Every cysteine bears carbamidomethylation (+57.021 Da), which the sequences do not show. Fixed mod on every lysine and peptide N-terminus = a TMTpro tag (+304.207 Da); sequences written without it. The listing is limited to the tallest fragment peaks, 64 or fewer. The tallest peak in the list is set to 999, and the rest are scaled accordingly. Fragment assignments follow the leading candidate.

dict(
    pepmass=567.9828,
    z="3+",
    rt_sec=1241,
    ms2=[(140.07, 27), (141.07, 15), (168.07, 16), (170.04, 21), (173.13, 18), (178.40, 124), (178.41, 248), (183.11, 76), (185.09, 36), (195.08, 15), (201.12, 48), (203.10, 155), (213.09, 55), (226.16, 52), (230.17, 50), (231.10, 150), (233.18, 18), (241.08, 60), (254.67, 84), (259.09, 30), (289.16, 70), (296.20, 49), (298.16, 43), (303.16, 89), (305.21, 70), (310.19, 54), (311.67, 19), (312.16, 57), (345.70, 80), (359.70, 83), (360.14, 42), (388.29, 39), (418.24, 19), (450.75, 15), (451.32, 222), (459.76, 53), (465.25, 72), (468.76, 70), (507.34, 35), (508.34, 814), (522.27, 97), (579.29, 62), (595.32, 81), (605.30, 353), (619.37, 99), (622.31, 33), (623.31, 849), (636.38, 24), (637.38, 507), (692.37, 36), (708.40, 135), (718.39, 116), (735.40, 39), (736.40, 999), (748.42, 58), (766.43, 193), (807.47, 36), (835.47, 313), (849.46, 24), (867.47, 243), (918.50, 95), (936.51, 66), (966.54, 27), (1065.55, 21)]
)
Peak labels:
451.32 y1 +K
226.16 y1 2+
508.34 y2 +G
254.67 y2 2+
637.38 y3 +E
766.43 y4 +E
867.47 y5 +T
966.54 y6 +V
465.25 b1 +C
522.27 b2 +G
623.31 b3 +T
736.40 b4 +I
835.47 b5 +V
936.51 b6 +T
1065.55 b7 +E
619.37 y3-H2O
310.19 y3-H2O 2+
748.42 y4-H2O
849.46 y5-H2O
605.30 b3-H2O
718.39 b4-H2O
918.50 b6-H2O
595.32 a3
708.40 a4
807.47 a5
173.13 int(VT-CO)
183.11 int(VT-H2O)
201.12 int(VT)
203.10 int(TE-CO)
213.09 int(TE-H2O)
231.10 int(TE)
241.08 int(EE-H2O)
259.09 int(EE)
360.14 int(TEE)
305.21 whole tag
Best hit: CGTIVTEEGK (99%)
Mods: only the fixed ones
Chemical formula: C60[13C]14H126N14[15N]4O24S
Calculated monoisotopic mass: 1700.9264 Da
Matched intensity: 81%
Backbone bonds with an ion: 9 of 9
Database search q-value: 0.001
Protein: Eukaryotic peptide chain release factor subunit 1 (ETF1, P62495)
Protein's organism: Homo sapiens
Residues the ladder does not order: none

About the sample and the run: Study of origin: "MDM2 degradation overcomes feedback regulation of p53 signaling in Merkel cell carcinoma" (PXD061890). Taxonomy: Homo sapiens. Digestion: trypsin. Tandem mass spectra were obtained on Orbitrap Fusion Lumos by means of HCD fragmentation.